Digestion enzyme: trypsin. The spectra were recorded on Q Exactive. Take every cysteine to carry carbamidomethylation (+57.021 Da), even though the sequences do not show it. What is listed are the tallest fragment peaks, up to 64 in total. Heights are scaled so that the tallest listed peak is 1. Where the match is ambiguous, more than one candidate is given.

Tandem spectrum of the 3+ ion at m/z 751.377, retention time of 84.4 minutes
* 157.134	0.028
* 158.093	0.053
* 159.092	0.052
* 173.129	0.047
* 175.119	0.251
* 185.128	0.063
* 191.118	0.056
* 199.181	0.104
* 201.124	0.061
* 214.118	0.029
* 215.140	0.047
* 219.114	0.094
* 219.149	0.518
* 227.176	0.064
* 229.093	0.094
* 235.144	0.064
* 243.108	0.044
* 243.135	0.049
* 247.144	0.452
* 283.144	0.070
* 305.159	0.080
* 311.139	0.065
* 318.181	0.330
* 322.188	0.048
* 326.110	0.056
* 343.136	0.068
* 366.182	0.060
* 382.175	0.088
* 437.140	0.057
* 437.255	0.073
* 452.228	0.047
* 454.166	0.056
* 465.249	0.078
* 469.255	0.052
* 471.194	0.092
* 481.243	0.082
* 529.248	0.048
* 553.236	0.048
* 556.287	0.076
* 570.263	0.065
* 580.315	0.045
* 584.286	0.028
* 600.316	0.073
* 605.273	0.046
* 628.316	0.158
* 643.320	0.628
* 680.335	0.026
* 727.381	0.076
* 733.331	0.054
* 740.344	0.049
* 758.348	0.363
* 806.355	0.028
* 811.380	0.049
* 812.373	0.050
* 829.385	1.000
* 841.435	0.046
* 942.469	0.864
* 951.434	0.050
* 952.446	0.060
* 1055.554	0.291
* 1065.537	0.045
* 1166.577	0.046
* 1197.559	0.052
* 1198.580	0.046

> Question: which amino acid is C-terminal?
R (arginine).

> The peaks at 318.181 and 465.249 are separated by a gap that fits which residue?
gap=147.068; residue=phenylalanine (F); residue mass=147.068

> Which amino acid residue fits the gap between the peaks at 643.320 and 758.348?
The gap equals 115.028 and corresponds to aspartate (D), which has a residue mass of 115.027.

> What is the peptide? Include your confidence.
VFAFYVNNNQLIADSSFFR, secure

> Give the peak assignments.
internal IA-CO = 157.134 | y1-NH3 = 158.093 | y1 = 175.119 | internal IA = 185.128 | internal FA-CO = 191.118 | internal LI-CO = 199.181 | internal VN = 214.118 | internal FA = 219.114 | a2 = 219.149 | internal LI = 227.176 | internal NN = 229.093 | internal NQ = 243.108 | b2 = 247.144 | internal FY-CO = 283.144 | y2-NH3 = 305.159 | internal FY = 311.139 | b3 = 318.181 | y2 = 322.188 | internal NNN = 343.136 | internal FAF = 366.182 | internal AFY = 382.175 | a4 = 437.255 | y3-NH3 = 452.228 | b4 = 465.249 | y3 = 469.255 | internal NNNQ = 471.194 | internal AFYV = 481.243 | internal FAFY = 529.248 | y4 = 556.287 | a5 = 600.316 | b5 = 628.316 | y5 = 643.320 | b6 = 727.381 | y6-H2O = 740.344 | y6 = 758.348 | y7-H2O = 811.380 | y7 = 829.385 | y8 = 942.469 | y9 = 1055.554 | y10-NH3 = 1166.577 | b10 = 1197.559

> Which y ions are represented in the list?
y1, y2, y3, y4, y5, y6, y7, y8 and y9.

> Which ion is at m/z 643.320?
mz=643.320; ion=y5; description=the last 5 residues (SSFFR), charge 1+

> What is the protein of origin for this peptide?
Uncharacterized protein (DPMN_187041, A0A9D4I8P9), residues 518 to 536.

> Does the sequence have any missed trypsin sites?
No, none.